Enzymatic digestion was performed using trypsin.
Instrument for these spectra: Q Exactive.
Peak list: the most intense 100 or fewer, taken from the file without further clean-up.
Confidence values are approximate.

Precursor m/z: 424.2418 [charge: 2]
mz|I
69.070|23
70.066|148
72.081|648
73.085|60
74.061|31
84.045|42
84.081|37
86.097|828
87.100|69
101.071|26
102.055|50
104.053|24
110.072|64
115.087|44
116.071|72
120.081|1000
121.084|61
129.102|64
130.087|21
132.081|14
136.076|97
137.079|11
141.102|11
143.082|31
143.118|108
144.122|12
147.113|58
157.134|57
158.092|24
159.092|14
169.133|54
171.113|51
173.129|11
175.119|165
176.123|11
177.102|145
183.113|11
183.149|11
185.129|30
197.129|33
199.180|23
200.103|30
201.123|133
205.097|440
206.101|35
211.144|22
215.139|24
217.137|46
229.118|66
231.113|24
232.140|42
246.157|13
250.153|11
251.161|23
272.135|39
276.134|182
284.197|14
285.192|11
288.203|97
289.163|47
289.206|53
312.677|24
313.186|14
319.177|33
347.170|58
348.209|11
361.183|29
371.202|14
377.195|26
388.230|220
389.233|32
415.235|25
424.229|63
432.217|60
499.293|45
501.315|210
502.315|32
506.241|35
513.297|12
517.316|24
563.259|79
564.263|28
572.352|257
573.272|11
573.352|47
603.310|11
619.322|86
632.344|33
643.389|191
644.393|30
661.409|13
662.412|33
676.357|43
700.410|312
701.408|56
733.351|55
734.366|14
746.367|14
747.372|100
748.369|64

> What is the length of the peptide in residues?
8 residues.

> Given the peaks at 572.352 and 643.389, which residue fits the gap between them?
The spacing of 71.037 matches alanine (A), whose residue mass is 71.037.

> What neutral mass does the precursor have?
It is 846.469 Da, since (m/z − 1.00728) × 2 gives that value.

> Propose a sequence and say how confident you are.
FGAAIVNR
How sure: very high

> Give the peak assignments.
120.081 -> imm(F), 86.097 -> imm(L/I), 72.081 -> imm(V), 205.097 -> b2, 700.410 -> y7, 572.352 -> y5, 388.230 -> y3, 501.315 -> y4, 643.389 -> y6, 276.134 -> b3, 175.119 -> y1, 177.102 -> a2, 87.100 -> imm(L/I) iso1, 121.084 -> imm(F) iso1, 73.085 -> imm(V) iso1, 347.170 -> b4, 157.134 -> int. AI-CO, 701.408 -> y7 iso1, 289.163 -> y2, 573.352 -> y5 iso1, 115.087 -> int. AA-CO, 272.135 -> y2-NH3, 206.101 -> b2 iso1, 319.177 -> a4, 389.233 -> y3 iso1, 502.315 -> y4 iso1, 143.082 -> int. AA, 200.103 -> int. GAA, 644.393 -> y6 iso1, 185.129 -> int. AI, 415.235 -> precursor-H2O++, 158.092 -> y1-NH3, 251.161 -> y4++, 313.186 -> int. GAAI, 371.202 -> y3-NH3, 284.197 -> int. AIV, 176.123 -> y1 iso1

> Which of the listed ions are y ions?
y1, y2, y3, y4, y5, y6 and y7.

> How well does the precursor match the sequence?
Expected m/z 424.2429; deviation -2.5 ppm.